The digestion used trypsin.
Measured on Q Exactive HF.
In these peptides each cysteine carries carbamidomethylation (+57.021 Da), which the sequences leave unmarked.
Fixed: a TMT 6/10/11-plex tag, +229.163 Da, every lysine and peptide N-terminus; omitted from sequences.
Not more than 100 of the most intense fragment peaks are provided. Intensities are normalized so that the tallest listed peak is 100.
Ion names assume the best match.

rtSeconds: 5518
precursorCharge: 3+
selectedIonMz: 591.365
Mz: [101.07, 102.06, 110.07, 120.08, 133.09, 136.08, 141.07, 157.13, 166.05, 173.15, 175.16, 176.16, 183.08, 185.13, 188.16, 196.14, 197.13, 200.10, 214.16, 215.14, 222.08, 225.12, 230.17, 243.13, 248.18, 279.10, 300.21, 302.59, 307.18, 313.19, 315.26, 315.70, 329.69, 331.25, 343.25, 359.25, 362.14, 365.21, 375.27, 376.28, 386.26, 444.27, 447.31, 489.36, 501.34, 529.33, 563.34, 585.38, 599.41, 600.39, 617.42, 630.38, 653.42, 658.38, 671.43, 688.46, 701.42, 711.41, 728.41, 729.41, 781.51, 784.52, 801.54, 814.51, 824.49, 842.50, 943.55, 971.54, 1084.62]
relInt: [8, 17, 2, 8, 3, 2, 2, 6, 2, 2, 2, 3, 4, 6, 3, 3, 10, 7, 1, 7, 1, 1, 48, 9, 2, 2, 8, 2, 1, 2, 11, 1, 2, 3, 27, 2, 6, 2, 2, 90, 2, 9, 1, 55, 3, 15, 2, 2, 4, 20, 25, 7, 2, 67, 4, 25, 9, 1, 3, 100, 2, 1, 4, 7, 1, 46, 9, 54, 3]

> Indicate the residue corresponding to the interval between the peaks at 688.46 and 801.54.
The interval measures 113.08 and matches leucine or isoleucine (L/I), residue mass 113.08.

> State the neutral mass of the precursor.
1771.073 Da, i.e. (m/z − 1.00728) × 3.

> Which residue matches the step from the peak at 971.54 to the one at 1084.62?
Taking the difference yields 113.08, in agreement with leucine or isoleucine (L/I), residue mass 113.08.

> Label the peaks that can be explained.
101.07 Q immonium
102.06 E immonium
157.13 internal AL-28
185.13 internal AL
200.10 internal AQ
215.14 internal LE-28
225.12 internal LE-18
230.17 tag ion
243.13 internal LE
313.19 internal IAQ
315.26 a1
343.25 b1
359.25 y1-17
376.28 y1
489.36 y2
501.34 a2
529.33 b2
599.41 y3-18
600.39 y3-17
617.42 y3
630.38 a3
658.38 b3
671.43 y4-17
688.46 y4
701.42 a4
711.41 b4-18
729.41 b4
784.52 y5-17
801.54 y5
814.51 a5
824.49 b5-18
842.50 b5
943.55 a6
971.54 b6
1084.62 b7

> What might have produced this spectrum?
- LWEALEIAQLK | 0.99